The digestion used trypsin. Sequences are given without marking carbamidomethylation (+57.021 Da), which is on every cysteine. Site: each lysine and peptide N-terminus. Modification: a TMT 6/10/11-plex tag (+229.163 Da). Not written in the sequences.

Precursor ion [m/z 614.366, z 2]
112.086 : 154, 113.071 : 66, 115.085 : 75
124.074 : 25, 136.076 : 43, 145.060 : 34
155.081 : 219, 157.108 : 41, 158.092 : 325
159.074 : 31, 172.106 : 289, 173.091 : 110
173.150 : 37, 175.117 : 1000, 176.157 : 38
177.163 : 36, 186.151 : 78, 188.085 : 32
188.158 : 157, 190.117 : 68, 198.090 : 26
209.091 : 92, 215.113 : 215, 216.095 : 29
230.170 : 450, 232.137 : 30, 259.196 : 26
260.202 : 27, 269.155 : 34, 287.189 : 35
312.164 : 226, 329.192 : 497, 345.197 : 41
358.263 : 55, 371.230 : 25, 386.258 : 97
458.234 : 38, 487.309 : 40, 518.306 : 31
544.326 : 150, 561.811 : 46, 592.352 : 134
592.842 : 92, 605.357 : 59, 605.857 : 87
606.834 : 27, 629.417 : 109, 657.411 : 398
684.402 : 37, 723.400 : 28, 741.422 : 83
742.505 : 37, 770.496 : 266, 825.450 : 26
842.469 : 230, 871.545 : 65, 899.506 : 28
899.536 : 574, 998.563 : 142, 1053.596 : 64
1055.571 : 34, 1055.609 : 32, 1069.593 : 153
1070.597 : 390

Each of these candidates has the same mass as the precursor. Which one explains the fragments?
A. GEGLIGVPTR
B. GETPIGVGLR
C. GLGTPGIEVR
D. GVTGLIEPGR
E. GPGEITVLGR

D.

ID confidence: 99%
Identified fragments: 112.086 [imm(R-NH3)], 155.081 [int PG], 157.108 [y1-H2O], 158.092 [y1-NH3], 175.117 [y1], 215.113 [y2-NH3], 230.170 [cleaved tag], 232.137 [y2], 259.196 [a1], 287.189 [b1], 312.164 [y3-NH3], 329.192 [y3], 358.263 [a2], 371.230 [int VTGL], 386.258 [b2], 458.234 [y4], 487.309 [b3], 544.326 [b4], 605.357 [p-H2O^2+], 605.857 [p-NH3^2+], 629.417 [a5], 657.411 [b5], 684.402 [y6], 741.422 [y7], 770.496 [b6], 825.450 [y8-NH3], 842.469 [y8], 871.545 [a7], 899.536 [b7], 1053.596 [b9]